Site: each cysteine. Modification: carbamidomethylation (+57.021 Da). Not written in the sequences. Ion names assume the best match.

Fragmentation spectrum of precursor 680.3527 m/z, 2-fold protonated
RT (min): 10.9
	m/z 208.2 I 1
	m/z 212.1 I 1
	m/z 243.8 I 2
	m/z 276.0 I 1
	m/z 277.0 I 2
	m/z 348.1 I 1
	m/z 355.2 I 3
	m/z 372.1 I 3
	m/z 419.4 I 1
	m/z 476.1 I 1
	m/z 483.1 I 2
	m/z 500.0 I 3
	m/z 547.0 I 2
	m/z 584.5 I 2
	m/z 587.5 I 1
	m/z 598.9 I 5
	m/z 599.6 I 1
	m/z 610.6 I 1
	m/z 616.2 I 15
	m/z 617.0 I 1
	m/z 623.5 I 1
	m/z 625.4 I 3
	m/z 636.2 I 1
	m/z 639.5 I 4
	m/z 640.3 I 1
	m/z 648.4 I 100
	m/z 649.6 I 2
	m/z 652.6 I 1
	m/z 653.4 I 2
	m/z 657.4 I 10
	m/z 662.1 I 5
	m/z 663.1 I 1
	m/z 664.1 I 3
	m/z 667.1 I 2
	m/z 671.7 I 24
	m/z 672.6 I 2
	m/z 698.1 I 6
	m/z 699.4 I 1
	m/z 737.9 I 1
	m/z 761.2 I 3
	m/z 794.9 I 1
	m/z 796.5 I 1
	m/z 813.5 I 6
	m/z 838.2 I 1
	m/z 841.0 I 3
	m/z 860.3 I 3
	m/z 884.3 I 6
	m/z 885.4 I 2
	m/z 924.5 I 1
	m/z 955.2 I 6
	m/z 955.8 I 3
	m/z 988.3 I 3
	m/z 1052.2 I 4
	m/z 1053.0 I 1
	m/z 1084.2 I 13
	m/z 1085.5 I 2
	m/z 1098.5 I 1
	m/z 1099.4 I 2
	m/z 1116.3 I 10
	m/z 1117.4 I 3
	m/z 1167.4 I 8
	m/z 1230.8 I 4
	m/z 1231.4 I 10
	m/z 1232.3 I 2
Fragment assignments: 243.8 y2; 372.1 y3; 500.0 y4; 698.1 y6; 884.3 y8; 955.2 y9; 1084.2 y10; 1231.4 y11; 616.2 y11^2+; 662.1 b6; 761.2 b7; 860.3 b8; 988.3 b9; 1116.3 b10; 1099.4 b10-NH3; 663.1 b6 iso1; 885.4 y8 iso1; 1117.4 b10 iso1; 1232.3 y11 iso1
Potential peptides: {"KM[+15.9949]EAAS[+27.9949]VVQQPK": 0.90}
Chemical formula: C57H98N16O20S
Theoretical neutral mass: 1358.6864 Da
Mass error: +3.3 ppm
Bond coverage: 9 of 11
Source protein: PTS system mannose-specific EIIAB component (C8U37_10881, A0A2T5IL11)

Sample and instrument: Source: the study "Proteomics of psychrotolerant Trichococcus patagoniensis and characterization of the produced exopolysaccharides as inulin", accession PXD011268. The sample was taken from Trichococcus patagoniensis. Sample details: strain: DSM 18806T; material: cells; treatment: growth at 0 °C; extract: French press lysate, in-gel tryptic digest; fraction: gel slice c. enzyme=trypsin. Mass spectrometer LTQ Orbitrap, fragmentation CID. Low-resolution MS/MS; allow 0.5 m/z on fragment masses.